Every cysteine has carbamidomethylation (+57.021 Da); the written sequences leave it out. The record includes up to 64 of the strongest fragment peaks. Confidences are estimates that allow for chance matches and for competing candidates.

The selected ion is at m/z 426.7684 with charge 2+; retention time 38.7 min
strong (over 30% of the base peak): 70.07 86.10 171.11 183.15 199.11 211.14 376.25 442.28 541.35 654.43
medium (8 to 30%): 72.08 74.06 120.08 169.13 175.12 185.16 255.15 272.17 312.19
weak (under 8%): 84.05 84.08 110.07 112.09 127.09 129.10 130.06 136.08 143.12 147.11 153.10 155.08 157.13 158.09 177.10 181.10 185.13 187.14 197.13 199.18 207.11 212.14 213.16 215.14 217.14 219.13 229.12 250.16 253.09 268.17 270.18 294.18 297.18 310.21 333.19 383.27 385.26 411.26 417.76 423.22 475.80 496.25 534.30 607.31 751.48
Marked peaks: 175.12 is y1; 272.17 is y2; 385.26 is y3; 442.28 is y4; 541.35 is y5; 654.43 is y6; 751.48 is y7; 376.25 is y7^2+; 199.11 is b2; 312.19 is b3; 411.26 is b4; 158.09 is y1-NH3; 255.15 is y2-NH3; 181.10 is b2-H2O; 294.18 is b3-H2O; 74.06 is a1; 171.11 is a2; 383.27 is a4; 417.76 is p-H2O^2+; 183.15 is internal PL-CO; 185.16 is internal LV-CO; 211.14 is internal PL; 213.16 is internal LV; 268.17 is internal GLP; 270.18 is internal LVG; 310.21 is internal PLV; 70.07 is Imm-P; 72.08 is Imm-V; 86.10 is Imm-L/I; 112.09 is Imm-R-NH3
Best candidate: TPLVGLPR
Estimated probability: 99%
PTMs: none; Formula: C39H69N11O10; Share of listed intensity explained: 85%; Bonds covered: 7 of 7; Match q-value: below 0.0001; Protein match: O-phosphoserine sulfhydrylase (cysM, Q0RQL8); Residues: 13-20; Protein's organism: Frankia alni; Measured neutral mass: 851.522 Da; Order taken from the database: none

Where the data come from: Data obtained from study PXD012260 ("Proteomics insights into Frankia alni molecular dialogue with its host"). The analysed material came from Frankia alni ACN14a. Conditions of this sample: strain: ACN14a. Enzyme: trypsin. Instrument for these spectra: Q Exactive.